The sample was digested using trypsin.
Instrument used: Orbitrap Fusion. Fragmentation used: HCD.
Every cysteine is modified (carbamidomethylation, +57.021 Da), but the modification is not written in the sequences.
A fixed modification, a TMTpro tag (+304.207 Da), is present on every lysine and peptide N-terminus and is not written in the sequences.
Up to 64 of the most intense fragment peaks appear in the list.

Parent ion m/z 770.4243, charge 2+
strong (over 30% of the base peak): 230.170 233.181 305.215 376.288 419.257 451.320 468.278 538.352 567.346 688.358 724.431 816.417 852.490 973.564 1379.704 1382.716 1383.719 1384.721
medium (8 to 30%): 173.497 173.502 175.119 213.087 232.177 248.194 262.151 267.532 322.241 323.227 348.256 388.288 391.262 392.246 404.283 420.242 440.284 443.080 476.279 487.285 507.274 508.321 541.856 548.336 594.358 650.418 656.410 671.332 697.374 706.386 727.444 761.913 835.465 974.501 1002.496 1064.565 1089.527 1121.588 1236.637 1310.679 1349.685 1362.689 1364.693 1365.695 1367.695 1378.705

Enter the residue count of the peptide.
It contains 8 residues.

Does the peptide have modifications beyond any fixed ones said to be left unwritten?
No, there is none to report.

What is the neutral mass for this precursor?
That works out to 1538.834 Da: (m/z − 1.00728) × 2.

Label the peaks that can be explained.
451.320 y1+ | 538.352 y2+ | 724.431 y3+ | 852.490 y4+ | 1064.565 y6+ | 1121.588 y7+ | 419.257 b1+ | 476.279 b2+ | 688.358 b4+ | 816.417 b5+ | 1002.496 b6+ | 1089.527 b7+ | 835.465 y4-NH3+ | 671.332 b4-NH3+ | 391.262 a1+ | 974.501 a6+ | 761.913 precursor-NH3++ | 305.215 tag ion

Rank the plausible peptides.
NGPDQWSK
Posterior probability: 99%

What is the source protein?
Carbonic anhydrase 1 (Ca1, B0BNN3), residues 12 to 19.

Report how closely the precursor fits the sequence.
Expected m/z 770.4242; deviation +0.1 ppm.

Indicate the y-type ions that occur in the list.
y1, y2, y3, y4, y6 and y7.